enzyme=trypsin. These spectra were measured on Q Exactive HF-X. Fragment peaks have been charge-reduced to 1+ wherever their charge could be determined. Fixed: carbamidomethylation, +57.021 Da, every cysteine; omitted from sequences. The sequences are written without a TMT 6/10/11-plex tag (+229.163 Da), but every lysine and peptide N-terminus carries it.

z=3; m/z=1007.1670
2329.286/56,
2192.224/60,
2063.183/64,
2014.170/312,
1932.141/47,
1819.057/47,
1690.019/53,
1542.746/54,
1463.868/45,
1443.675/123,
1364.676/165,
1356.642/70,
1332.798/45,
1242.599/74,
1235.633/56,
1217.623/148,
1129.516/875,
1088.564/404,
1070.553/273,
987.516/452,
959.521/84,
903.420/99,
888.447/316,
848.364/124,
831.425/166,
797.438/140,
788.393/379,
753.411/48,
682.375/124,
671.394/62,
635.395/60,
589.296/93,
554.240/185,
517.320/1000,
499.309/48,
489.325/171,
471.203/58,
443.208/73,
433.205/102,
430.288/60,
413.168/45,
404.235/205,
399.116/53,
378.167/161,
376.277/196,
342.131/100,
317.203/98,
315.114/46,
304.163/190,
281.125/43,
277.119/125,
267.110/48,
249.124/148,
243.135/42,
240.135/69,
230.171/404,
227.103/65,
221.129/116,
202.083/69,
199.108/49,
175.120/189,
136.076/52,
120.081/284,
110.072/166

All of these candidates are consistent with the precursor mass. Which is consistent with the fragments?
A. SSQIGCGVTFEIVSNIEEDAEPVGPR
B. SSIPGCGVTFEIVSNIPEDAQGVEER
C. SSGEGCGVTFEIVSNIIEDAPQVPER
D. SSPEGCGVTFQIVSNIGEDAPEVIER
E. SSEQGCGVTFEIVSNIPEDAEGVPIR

Option: B; peptide: SSIPGCGVTFEIVSNIPEDAQGVEER.

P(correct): 0.99
Peak annotations: y1 +R (175.12) | y2 +E (304.16) | y3 +E (433.21) | y5 +GV (589.30) | y7 +AQ (788.39) | y8 +D (903.42) | y10 +PE (1129.52) | y11 +I (1242.60) | y12 +N (1356.64) | y13 +S (1443.68) | y14 +V (1542.75) | b1 +S (317.20) | b2 +S (404.24) | b3 +I (517.32) | b5 +PG (671.39) | b6 +C (831.43) | b7 +G (888.45) | b8 +V (987.52) | b9 +T (1088.56) | b10 +F (1235.63) | b11 +E (1364.68) | y8-H2O^2 (443.21) | b3-H2O (499.31) | b9-H2O (1070.55) | b10-H2O (1217.62) | a3 (489.33) | a8 (959.52) | internal PE-CO (199.11) | internal SN (202.08) | internal TF-CO (221.13) | internal PE (227.10) | internal EI (243.14) | internal TF (249.12) | internal FE (277.12) | internal PGC (315.11) | internal PED (342.13) | internal TFE (378.17) | internal PEDA (413.17) | internal PGCGV (471.20) | Imm-F (120.08) | whole tag (230.17)